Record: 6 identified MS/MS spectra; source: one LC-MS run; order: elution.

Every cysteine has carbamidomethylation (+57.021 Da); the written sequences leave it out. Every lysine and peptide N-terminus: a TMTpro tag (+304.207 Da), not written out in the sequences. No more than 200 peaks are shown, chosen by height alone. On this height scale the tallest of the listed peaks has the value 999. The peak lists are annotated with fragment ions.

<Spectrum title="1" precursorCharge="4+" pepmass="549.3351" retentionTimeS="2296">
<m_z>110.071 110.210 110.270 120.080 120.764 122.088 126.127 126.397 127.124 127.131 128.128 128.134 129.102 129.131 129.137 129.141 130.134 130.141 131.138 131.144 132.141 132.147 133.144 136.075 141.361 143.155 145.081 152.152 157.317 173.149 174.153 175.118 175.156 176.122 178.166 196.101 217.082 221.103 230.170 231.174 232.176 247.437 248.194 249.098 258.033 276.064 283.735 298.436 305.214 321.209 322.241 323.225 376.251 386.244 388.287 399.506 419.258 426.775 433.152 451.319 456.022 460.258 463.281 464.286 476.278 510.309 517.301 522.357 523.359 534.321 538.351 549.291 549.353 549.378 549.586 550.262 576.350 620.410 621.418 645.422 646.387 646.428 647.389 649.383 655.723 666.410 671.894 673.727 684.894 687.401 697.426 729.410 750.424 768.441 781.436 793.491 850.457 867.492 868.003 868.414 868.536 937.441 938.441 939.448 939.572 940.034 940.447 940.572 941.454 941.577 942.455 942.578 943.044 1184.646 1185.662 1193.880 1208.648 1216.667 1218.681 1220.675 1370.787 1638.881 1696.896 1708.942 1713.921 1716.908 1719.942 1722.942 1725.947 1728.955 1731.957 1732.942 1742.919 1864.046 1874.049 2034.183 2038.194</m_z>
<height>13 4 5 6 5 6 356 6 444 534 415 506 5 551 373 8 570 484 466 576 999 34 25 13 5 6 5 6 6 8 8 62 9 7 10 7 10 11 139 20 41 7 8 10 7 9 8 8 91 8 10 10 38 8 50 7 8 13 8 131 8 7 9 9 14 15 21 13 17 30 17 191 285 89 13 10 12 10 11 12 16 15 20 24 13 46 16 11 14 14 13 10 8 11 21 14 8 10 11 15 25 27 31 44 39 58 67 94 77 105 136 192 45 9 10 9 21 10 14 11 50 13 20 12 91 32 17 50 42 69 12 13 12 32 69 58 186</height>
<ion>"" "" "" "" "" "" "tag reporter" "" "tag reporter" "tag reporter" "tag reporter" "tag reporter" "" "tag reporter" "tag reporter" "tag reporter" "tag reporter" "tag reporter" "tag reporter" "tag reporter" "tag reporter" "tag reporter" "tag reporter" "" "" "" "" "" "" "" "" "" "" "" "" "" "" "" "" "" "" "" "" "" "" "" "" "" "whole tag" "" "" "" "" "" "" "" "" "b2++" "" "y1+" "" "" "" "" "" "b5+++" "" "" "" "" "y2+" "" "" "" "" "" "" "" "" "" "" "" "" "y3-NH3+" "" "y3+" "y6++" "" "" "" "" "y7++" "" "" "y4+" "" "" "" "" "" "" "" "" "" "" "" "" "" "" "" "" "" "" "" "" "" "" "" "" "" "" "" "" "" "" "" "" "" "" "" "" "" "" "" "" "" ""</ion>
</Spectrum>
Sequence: KDEKDQSK
Estimated probability: 90%
Mods: only the fixed ones
Mass error: +0.1 ppm
Bonds covered: 6 of 7
From protein: Heterochromatin protein 1-binding protein 3 (Hp1bp3, Q3TEA8)
Species: Mus musculus
Neutral mass: 2193.311 Da

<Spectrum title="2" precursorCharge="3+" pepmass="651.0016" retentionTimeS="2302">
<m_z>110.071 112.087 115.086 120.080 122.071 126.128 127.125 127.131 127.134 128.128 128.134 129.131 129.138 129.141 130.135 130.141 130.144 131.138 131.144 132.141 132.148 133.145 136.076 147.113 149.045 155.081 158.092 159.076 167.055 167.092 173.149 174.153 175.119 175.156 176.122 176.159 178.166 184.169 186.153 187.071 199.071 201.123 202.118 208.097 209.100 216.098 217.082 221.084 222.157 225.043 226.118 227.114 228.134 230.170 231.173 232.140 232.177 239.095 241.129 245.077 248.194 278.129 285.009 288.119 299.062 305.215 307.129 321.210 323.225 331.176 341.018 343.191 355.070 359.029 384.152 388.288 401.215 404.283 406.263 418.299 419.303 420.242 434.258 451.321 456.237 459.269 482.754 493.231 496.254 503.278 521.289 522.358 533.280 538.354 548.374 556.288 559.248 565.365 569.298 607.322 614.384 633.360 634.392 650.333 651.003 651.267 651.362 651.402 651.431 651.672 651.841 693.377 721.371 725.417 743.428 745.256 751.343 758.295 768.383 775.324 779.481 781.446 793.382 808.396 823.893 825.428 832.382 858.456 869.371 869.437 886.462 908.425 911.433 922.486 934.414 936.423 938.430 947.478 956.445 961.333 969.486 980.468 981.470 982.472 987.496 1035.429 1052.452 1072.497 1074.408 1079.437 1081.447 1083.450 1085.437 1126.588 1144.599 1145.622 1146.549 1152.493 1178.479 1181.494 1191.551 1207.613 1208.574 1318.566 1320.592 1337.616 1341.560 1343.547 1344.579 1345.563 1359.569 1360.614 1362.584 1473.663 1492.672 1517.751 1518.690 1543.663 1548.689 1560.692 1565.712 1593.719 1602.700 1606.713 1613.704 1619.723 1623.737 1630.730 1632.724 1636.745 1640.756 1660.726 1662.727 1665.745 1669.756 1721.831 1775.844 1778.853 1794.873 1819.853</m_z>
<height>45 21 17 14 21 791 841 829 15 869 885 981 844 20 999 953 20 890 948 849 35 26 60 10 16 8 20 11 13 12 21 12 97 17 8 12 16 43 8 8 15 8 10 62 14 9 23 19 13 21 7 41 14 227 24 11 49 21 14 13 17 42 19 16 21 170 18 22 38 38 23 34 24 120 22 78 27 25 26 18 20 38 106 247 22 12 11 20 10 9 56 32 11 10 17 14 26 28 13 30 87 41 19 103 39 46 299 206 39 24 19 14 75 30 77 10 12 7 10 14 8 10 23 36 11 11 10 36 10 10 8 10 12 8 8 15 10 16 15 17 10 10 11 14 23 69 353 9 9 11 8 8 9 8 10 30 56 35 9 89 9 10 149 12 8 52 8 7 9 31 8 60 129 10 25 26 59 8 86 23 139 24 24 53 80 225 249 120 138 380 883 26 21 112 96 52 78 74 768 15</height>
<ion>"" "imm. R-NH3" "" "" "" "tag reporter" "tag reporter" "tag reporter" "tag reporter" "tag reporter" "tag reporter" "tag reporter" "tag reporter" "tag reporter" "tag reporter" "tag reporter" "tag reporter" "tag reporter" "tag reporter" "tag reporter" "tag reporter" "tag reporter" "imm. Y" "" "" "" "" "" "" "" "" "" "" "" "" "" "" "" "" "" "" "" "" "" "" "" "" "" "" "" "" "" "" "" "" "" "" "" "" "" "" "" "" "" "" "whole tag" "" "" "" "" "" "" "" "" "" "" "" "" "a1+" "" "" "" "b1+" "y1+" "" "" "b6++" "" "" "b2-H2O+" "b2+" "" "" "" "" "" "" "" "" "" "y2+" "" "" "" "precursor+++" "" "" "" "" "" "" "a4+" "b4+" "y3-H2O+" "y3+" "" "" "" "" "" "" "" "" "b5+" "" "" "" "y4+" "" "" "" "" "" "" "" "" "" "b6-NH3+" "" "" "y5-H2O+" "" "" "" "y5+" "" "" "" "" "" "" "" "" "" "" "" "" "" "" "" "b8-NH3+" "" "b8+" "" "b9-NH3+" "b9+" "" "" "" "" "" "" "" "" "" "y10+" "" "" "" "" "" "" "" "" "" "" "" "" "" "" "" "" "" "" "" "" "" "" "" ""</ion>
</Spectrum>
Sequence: ESEASREDEYK
Estimated probability: 90%
Mods: only the fixed ones
Mass error: +0.1 ppm
Bonds covered: 9 of 10
From protein: Protein phosphatase 1 regulatory subunit 12A (Ppp1r12a, Q9DBR7)
Species: Mus musculus
Neutral mass: 1949.983 Da

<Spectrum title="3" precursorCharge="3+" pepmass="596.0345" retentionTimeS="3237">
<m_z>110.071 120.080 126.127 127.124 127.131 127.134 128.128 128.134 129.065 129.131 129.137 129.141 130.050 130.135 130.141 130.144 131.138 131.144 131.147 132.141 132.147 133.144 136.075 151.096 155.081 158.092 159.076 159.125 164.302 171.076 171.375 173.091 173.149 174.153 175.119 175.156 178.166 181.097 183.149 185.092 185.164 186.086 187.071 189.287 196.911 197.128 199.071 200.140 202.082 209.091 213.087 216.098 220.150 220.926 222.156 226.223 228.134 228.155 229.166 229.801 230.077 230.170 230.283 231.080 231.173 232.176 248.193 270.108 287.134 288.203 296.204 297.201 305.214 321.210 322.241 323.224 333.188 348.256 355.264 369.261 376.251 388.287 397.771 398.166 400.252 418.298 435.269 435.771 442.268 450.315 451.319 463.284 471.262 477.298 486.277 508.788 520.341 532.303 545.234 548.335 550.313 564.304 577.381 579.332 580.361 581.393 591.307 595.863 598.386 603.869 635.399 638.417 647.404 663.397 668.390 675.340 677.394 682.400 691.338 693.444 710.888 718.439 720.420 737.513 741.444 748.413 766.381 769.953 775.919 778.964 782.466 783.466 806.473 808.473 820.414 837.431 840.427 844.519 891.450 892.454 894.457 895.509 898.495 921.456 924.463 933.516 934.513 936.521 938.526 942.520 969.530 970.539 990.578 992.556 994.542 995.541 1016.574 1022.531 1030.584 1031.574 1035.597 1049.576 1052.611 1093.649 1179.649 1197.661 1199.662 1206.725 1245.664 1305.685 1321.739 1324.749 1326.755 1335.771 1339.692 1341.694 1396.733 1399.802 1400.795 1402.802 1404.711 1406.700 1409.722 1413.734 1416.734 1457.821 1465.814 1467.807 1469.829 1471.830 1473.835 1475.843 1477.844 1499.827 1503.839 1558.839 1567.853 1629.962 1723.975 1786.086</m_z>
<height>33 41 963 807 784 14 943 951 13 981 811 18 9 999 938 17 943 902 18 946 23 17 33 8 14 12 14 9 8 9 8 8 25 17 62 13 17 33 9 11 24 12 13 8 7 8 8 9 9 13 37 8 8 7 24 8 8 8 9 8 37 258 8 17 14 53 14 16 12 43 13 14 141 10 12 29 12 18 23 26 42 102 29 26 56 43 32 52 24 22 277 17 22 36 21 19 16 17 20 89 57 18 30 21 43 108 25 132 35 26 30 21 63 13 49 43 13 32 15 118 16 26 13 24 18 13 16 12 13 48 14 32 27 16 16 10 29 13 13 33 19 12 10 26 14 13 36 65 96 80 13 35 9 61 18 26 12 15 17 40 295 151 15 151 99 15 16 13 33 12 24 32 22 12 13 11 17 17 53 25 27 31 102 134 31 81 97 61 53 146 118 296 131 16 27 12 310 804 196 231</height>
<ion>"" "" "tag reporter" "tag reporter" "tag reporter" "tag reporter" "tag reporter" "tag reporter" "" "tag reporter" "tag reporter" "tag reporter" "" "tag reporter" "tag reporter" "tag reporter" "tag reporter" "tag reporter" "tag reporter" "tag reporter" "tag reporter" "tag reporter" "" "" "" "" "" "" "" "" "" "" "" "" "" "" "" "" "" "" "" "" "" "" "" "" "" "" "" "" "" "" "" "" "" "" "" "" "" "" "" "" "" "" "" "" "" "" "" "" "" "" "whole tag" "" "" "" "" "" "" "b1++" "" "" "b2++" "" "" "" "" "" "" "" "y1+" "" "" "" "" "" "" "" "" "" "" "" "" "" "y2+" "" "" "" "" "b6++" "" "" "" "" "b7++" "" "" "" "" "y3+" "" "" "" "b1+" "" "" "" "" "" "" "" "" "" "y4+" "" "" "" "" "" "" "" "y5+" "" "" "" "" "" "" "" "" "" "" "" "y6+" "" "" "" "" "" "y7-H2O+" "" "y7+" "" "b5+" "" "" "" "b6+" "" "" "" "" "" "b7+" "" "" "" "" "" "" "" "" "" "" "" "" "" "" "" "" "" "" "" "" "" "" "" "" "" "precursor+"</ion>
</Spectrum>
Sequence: KGPSDLEK
Estimated probability: 90%
Mods: only the fixed ones
Mass error: -0.1 ppm
Bonds covered: 7 of 7
From protein: Probable RNA-binding protein 19 (Rbm19, Q8R3C6)
Species: Mus musculus
Neutral mass: 1785.082 Da

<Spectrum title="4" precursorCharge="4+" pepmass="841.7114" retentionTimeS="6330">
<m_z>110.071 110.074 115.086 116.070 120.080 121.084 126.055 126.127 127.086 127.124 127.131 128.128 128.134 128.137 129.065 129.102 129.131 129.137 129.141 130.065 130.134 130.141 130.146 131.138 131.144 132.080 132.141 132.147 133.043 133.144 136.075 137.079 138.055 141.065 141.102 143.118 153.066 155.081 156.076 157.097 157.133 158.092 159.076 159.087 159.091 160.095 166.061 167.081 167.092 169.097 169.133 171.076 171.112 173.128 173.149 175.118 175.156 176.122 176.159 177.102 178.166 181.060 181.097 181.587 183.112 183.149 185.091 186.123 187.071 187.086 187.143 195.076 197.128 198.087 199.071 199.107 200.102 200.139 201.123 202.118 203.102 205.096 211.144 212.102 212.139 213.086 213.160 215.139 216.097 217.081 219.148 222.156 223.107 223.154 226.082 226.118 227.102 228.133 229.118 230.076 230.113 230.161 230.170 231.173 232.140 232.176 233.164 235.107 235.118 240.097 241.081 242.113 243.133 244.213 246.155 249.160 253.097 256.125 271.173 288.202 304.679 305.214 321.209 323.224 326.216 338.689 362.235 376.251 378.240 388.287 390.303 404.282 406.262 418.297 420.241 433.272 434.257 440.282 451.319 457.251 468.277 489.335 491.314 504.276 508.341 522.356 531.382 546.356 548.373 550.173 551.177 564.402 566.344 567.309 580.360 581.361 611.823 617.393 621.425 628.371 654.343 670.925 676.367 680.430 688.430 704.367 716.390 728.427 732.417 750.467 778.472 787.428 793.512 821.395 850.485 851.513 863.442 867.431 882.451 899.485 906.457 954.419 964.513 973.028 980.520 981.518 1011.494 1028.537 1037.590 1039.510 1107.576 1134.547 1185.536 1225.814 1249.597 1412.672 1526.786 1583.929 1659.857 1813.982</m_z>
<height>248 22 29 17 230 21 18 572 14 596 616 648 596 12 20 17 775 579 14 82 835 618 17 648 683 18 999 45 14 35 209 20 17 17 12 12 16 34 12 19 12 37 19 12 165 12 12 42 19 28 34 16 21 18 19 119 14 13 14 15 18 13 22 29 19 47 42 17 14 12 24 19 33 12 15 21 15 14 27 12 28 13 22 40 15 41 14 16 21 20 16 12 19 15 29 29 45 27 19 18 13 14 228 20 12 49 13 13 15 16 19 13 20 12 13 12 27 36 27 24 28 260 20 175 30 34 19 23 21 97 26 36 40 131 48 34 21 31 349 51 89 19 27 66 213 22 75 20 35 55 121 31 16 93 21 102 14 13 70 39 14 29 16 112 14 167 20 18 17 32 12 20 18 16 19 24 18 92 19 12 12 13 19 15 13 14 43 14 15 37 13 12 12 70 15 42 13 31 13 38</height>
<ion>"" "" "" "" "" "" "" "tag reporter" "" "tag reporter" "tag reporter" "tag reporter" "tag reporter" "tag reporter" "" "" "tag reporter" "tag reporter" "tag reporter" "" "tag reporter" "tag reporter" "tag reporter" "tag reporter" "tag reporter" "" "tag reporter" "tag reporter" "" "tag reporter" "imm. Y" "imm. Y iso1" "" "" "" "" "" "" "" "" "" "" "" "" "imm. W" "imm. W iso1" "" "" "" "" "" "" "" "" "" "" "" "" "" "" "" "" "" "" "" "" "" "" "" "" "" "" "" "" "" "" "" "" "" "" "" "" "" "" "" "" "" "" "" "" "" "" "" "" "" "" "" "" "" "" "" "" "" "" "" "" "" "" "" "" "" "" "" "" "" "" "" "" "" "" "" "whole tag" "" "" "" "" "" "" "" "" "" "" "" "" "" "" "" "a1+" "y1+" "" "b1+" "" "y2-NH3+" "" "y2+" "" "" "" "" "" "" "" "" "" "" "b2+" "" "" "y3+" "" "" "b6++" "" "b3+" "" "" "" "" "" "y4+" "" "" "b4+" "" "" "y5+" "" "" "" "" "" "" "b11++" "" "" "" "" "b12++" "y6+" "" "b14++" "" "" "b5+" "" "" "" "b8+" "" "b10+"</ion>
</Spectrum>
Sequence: YLVIKDNEDDNQTGLWTELGK
Estimated probability: 99%
Mods: only the fixed ones
Mass error: -0.4 ppm
Bonds covered: 17 of 20
From protein: Glomulin (Glmn, Q8BZM1)
Species: Mus musculus
Neutral mass: 3362.816 Da

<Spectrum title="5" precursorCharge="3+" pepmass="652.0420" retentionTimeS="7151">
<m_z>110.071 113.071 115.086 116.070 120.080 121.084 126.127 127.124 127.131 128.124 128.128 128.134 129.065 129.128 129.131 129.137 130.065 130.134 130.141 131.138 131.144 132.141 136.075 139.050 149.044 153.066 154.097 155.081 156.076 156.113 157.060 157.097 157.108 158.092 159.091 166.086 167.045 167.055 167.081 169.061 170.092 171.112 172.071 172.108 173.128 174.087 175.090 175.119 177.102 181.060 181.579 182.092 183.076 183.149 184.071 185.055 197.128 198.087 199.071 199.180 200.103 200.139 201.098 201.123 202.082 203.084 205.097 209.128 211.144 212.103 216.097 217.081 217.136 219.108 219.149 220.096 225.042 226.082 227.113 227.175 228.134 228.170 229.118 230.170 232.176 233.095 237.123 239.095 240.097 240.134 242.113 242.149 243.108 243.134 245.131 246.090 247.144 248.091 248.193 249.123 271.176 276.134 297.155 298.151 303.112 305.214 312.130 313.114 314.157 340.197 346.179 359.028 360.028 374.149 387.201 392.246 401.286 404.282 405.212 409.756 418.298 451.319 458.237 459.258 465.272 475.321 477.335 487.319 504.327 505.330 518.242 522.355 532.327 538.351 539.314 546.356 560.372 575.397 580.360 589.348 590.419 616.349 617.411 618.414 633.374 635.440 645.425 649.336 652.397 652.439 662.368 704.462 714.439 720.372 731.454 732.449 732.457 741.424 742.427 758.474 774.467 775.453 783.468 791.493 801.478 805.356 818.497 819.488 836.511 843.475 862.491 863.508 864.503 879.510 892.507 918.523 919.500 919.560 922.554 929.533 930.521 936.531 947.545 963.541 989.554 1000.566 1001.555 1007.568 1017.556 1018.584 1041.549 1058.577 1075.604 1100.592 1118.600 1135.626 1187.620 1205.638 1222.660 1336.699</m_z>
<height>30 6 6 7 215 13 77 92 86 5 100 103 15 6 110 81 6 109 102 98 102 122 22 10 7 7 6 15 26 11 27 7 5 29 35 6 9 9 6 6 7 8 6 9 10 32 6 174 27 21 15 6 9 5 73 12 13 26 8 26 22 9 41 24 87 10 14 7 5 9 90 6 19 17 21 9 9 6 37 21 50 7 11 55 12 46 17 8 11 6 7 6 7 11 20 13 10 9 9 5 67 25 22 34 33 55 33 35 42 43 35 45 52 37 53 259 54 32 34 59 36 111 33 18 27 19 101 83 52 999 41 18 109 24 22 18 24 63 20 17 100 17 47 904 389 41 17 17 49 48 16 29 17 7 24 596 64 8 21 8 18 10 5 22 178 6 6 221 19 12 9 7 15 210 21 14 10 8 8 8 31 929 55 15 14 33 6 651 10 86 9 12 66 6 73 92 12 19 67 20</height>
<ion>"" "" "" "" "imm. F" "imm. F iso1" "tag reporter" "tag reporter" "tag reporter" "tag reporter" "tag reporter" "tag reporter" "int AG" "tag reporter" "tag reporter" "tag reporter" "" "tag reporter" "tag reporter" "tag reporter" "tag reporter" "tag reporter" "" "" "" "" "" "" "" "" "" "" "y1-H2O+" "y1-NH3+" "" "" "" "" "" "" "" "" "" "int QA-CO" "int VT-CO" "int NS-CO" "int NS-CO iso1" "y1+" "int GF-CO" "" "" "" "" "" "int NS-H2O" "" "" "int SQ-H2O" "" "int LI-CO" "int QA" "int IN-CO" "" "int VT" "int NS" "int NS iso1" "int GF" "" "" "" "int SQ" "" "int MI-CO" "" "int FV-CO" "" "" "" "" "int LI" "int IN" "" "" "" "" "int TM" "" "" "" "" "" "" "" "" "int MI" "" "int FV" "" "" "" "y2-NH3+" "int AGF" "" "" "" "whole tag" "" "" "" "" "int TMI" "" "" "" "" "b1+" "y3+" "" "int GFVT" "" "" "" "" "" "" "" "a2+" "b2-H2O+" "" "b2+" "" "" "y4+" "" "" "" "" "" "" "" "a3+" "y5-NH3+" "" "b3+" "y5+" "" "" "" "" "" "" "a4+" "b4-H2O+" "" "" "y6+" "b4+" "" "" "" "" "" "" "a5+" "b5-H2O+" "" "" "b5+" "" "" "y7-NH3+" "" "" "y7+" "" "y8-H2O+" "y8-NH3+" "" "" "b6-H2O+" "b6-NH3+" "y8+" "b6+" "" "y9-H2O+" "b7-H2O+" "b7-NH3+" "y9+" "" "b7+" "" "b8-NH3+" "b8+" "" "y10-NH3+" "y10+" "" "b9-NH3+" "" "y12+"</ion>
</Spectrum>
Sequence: SLINSQAGFVTMILR
Estimated probability: 99%
Mods: only the fixed ones
Mass error: -0.0 ppm
Bonds covered: 13 of 14
From protein: Nucleolar RNA helicase 2 (Ddx21, Q9JIK5)
Species: Mus musculus
Neutral mass: 1953.104 Da

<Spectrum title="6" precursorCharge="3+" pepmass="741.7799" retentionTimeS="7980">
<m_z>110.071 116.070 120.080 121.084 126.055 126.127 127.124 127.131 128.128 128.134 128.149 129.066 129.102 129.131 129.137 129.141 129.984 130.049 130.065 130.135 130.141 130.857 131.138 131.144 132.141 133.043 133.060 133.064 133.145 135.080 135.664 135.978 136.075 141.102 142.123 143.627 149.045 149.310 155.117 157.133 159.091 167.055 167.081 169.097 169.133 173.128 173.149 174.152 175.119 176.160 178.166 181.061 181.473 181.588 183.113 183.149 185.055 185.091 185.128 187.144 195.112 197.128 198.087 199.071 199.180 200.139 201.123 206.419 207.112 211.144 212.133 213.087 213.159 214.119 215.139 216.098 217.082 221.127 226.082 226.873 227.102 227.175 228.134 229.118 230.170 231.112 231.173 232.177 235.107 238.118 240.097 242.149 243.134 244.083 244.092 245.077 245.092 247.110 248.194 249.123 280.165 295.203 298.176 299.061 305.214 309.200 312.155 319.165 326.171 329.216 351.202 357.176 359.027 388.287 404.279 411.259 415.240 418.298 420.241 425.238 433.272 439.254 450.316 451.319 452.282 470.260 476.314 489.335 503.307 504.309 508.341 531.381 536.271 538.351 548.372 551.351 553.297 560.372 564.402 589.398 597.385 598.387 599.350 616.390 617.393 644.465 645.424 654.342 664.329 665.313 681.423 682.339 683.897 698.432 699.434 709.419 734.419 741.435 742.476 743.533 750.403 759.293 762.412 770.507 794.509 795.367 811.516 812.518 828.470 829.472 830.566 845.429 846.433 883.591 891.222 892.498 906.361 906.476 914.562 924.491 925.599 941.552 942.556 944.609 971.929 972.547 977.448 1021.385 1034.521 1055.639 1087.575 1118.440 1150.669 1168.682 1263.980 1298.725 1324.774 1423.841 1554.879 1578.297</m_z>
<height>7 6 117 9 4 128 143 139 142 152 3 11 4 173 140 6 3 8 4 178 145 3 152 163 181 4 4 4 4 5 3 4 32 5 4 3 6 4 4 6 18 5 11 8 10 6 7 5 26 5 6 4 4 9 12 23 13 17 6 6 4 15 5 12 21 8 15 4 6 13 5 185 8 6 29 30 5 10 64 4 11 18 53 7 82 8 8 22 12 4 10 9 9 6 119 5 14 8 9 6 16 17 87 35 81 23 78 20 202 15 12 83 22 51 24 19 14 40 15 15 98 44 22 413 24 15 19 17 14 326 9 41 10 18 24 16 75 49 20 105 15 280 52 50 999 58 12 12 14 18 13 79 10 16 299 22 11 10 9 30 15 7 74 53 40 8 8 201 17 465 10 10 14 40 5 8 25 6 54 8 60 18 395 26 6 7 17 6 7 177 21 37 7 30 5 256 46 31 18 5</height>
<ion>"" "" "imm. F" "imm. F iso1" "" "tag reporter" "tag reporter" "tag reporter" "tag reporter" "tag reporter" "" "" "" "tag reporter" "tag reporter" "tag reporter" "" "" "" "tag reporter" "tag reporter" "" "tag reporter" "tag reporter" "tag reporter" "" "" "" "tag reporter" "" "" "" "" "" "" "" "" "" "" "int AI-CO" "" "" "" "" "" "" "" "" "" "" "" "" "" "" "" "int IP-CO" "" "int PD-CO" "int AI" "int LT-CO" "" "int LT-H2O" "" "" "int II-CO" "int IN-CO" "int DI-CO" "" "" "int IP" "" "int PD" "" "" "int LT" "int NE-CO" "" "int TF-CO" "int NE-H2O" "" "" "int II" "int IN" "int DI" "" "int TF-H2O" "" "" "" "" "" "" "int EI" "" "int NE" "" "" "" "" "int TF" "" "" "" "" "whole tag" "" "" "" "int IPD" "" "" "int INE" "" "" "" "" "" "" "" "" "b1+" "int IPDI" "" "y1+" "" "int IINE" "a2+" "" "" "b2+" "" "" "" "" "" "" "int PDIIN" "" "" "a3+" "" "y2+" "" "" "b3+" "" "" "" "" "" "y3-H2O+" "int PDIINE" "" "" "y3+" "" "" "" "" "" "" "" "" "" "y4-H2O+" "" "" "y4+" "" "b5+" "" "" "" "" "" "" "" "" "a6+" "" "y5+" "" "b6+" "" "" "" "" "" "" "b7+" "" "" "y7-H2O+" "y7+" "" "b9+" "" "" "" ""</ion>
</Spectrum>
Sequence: QAIPDIINEILTFK
Estimated probability: 99%
Mods: only the fixed ones
Mass error: +0.3 ppm
Bonds covered: 11 of 13
Neutral mass: 2222.318 Da

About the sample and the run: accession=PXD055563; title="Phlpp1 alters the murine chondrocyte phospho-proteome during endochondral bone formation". Organism: Mus musculus. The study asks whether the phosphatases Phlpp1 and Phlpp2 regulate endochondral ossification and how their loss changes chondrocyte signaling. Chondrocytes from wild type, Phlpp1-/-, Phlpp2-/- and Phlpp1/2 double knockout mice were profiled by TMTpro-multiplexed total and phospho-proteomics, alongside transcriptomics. Recorded for this sample: material: chondrocytes; extract: total protein (unenriched); fraction: 09. The digest was prepared with trypsin. Run on Orbitrap Fusion Lumos.